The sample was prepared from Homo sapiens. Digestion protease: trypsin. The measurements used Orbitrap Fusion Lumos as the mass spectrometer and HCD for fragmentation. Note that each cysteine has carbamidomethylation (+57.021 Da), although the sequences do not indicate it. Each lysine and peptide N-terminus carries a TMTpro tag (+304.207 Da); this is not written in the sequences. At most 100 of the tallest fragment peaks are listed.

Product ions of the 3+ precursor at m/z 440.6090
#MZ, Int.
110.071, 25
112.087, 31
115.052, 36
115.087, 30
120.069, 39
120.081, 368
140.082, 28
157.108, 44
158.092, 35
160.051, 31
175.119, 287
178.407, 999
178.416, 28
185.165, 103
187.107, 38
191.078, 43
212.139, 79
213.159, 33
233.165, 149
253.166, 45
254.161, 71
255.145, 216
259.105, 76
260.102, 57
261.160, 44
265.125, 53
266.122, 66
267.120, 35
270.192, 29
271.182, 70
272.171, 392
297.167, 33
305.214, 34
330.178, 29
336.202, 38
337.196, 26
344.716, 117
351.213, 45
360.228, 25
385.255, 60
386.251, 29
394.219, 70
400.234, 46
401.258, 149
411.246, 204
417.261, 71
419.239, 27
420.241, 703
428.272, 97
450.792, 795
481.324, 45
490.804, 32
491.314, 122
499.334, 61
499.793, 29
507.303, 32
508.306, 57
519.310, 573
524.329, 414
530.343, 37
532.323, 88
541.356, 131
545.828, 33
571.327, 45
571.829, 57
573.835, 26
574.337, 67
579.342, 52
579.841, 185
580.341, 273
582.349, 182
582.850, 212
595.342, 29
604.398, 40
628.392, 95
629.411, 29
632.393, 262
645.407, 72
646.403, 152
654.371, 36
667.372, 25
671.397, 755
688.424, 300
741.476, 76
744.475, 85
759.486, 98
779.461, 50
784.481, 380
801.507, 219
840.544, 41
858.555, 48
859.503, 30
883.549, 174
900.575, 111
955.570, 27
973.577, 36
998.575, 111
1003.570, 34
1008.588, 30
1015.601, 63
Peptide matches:
1) DVLFIRPR, 99%
Modified residues: only the fixed ones
Molecular formula: C55[13C]7H103N15[15N]2O14
Calculated monoisotopic mass: 1318.8046 Da
Matched intensity: 62%
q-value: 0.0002
Measured neutral mass: 1318.805 Da
Fragment ions:
y7²⁺ 450.79
y5-NH3 671.40
b1 420.24
b2 519.31
y4-NH3 524.33
y2 272.17
y6-NH3 784.48
imm. F 120.08
y5 688.42
y1 175.12
b3 632.39
y6 801.51
y2-NH3 255.15
y3-NH3 411.25
y7-NH3 883.55
internal LF-CO 233.17
y6²⁺ 401.26
y4 541.36
a2 491.31
y5²⁺ 344.72
y7 900.58
internal VL-CO 185.17
y3 428.27
y2-H2O 254.16
internal FIR 417.26
y4²⁺ 271.18
b4 779.46
y1-H2O 157.11
internal LF 261.16
a3 604.40
y5-NH3²⁺ 336.20
internal LFIR 530.34
y1-NH3 158.09
intact tag 305.21
internal VL 213.16
imm. R-NH3 112.09
internal IR 270.19
internal VLF 360.23